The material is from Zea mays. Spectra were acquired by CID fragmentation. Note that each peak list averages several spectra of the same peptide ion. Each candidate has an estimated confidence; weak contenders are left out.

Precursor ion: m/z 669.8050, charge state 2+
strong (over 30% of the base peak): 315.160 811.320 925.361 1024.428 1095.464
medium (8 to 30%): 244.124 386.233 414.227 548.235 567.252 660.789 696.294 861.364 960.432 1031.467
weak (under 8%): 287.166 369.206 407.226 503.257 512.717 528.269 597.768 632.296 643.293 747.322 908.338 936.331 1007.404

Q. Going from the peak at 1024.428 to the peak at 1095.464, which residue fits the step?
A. The distance between the peaks is 71.036, which fits the residue mass of alanine (A), 71.037.

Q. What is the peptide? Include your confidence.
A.
1. SGVAVNDEC[Carbamidomethyl]M[Oxidation]LK | 0.99

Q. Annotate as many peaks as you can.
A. y7 = 925.361 | y8 = 1024.428 | y9 = 1095.464 | b4 = 315.160 | y6 = 811.320 | y7-CH4SO = 861.364 | b3 = 244.124 | y5 = 696.294 | b5 = 414.227 | y4 = 567.252 | a5 = 386.233 | y8-CH4SO = 960.432 | y9-CH4SO = 1031.467 | precursor-H2O++ = 660.789 | y9++ = 548.235 | y10++ = 597.768 | y7-NH3 = 908.338 | y6-CH4SO = 747.322 | y8++ = 512.717 | y3 = 407.226 | b7 = 643.293 | a4 = 287.166 | b6 = 528.269 | y4-CH4SO = 503.257 | y8-NH3 = 1007.404 | y5-CH4SO = 632.296